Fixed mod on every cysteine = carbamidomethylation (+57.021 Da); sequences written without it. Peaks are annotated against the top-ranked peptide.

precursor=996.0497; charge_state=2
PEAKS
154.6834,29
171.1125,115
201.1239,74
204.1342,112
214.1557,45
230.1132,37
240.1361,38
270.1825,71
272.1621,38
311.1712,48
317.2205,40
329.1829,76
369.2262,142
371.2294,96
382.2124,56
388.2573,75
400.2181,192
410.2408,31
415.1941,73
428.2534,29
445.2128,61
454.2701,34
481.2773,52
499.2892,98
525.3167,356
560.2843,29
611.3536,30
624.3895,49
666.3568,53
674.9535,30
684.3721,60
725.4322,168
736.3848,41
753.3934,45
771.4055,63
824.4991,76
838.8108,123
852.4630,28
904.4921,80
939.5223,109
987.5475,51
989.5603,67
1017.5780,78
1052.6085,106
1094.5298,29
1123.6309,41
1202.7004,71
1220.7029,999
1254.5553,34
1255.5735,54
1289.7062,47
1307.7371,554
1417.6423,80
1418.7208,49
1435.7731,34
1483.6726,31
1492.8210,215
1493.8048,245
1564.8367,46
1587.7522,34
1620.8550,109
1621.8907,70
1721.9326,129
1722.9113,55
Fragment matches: 204.1342 y2+ +GK; 317.2205 y3+ +I; 388.2573 y4+ +A; 525.3167 y5+ +H; 624.3895 y6+ +V; 725.4322 y7+ +T; 824.4991 y8+ +V; 939.5223 y9+ +D; 1052.6085 y10+ +L; 1123.6309 y11+ +A; 1220.7029 y12+ +P; 1307.7371 y13+ +S; 1435.7731 y14+ +Q; 1492.8210 y15+ +G; 1620.8550 y17+ +GA; 1721.9326 y18+ +T; 171.1125 b2+ +VA; 270.1825 b3+ +V; 371.2294 b4+ +T; 428.2534 b5+ +G; 499.2892 b6+ +A; 684.3721 b8+ +GQ; 771.4055 b9+ +S; 1202.7004 y12-H2O+; 1289.7062 y13-H2O+; 852.4630 y18-H2O++; 410.2408 b5-H2O+; 481.2773 b6-H2O+; 666.3568 b8-H2O+; 753.3934 b9-H2O+; 987.5475 precursor-NH3++; 201.1239 int(VT); 230.1132 int(TGA); 272.1621 int(AVT); 329.1829 int(AVTG)
Candidate peptides:
- VAVTGAGQSPALDVTVHAIGK - 99%
Modified residues: none; Chemical formula: C87H147N25O28; Calculated monoisotopic mass: 1990.0847 Da; Mass error: +0.1 ppm; Intensity explained: 69%; Bonds covered: 18 of 20; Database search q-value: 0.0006

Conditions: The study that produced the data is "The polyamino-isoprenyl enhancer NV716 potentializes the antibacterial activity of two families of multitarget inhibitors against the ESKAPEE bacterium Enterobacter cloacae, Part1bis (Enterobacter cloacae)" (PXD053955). Sample origin: Enterobacter cloacae. Conditions of this sample: strain: ATCC 23355; material: cell lysate; extract: streptavidin enrichment of click-labelled proteins. Cleaved with trypsin. Instrument = Q Exactive Plus. Fragment peaks have been charge-reduced to 1+ wherever their charge could be determined.